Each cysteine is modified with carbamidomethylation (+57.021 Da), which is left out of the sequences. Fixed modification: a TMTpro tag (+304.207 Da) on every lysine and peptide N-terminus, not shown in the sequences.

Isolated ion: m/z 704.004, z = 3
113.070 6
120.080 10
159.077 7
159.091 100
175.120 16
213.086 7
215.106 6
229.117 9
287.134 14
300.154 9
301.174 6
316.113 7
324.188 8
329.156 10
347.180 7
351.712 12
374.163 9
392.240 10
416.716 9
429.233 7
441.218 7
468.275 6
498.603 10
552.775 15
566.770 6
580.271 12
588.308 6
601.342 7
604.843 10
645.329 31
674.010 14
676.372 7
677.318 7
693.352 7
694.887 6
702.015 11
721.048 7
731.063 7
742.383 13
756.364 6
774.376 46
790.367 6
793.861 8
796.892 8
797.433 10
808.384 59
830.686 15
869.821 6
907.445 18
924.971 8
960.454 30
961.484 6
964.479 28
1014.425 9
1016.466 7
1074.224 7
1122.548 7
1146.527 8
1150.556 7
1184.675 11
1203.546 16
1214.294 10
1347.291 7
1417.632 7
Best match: DCIDVGWWEGELNGR (0.99)
Mods: only the fixed ones
Formula: C86[13C]7H137N23[15N]2O29S
Theoretical neutral mass: 2108.9910 Da
Intensity explained: 57%
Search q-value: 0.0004
From protein: SH3 domain-containing kinase-binding protein 1 (SH3KBP1, Q96B97)
Residues: 300-314
Taxon: Homo sapiens
Peak labels: 159.091 immonium W; 175.120 y1; 229.117 int ID; 300.154 int GEL; 316.113 int EGE; 329.156 y3-NH3; 392.240 a1; 580.271 b2; 588.308 y5; 645.329 y6; 693.352 b3; 756.364 y7-H2O; 774.376 y7; 790.367 b4-H2O; 808.384 b4; 907.445 b5; 960.454 y8; 964.479 b6; 1122.548 a7; 1146.527 y9; 1150.556 b7; 1203.546 y10; 1417.632 y12

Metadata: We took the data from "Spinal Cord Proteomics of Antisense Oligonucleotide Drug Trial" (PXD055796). Biological source: Homo sapiens. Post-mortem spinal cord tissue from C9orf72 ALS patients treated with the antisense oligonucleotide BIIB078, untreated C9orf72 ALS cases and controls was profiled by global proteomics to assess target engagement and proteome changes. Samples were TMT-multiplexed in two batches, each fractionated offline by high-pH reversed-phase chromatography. The sample: run type: fraction series; material: spinal cord tissue; extract: high-pH reversed-phase peptide fraction; fraction: 57. Digestion of the proteins employed trypsin. Fragmentation by HCD; spectra measured on Orbitrap Astral.